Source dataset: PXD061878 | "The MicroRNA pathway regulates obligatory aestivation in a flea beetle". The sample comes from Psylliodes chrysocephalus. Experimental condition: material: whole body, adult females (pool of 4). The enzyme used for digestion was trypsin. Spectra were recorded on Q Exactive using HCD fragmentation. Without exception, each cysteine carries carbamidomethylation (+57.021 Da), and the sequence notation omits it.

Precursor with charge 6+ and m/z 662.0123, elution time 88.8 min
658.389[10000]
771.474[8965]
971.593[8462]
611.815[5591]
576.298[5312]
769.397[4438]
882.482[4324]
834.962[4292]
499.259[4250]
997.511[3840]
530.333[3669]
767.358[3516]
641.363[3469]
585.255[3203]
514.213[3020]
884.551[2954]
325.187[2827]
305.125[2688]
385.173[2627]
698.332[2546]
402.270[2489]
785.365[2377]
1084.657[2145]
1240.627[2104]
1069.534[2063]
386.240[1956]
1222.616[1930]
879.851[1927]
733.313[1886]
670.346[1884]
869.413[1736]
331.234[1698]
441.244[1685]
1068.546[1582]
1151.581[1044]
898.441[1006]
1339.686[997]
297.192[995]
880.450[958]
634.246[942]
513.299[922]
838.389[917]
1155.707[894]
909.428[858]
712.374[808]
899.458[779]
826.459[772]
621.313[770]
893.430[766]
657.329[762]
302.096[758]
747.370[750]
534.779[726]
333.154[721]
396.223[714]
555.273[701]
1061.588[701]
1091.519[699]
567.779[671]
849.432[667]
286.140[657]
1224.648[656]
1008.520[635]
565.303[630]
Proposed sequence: VIHTNFGLDATAVGDEGGFAPNIPSAEEALSLIQQAIAK at M+2 (fairly high, 85%)
Mods: none
Formula: C176H278N46O58
Share of listed intensity explained: 78%
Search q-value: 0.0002
Species: Psylliodes chrysocephalus
Precursor neutral mass: 3966.030 Da (M+2 peak)
Marked peaks: 286.140: internal-GLD, 302.096: internal-GDE, 325.187: internal-PNI, 331.234: y3, 333.154: internal-GGFA, 385.173: internal-PSAE, 386.240: y7^2+, 396.223: internal-APNI, 402.270: y4, 441.244: internal-IQQA, 499.259: b9^2+, 513.299: y5-17, 514.213: internal-PSAEE, 530.333: y5, 534.779: b10^2+, 565.303: b5, 576.298: b11-18^2+, 585.255: internal-PSAEEA, 611.815: b12-18^2+, 641.363: y6-17, 658.389: y6, 670.346: b13^2+, 712.374: b6, 747.370: b15-18^2+, 769.397: b7, 771.474: y7, 826.459: y16-17^2+, 834.962: y16^2+, 869.413: b18-17^2+, 882.482: b8, 884.551: y8, 971.593: y9, 997.511: b9, 1068.546: b10, 1084.657: y10, 1151.581: b11-18, 1155.707: y11, 1222.616: b12-18, 1240.627: b12, 1339.686: b13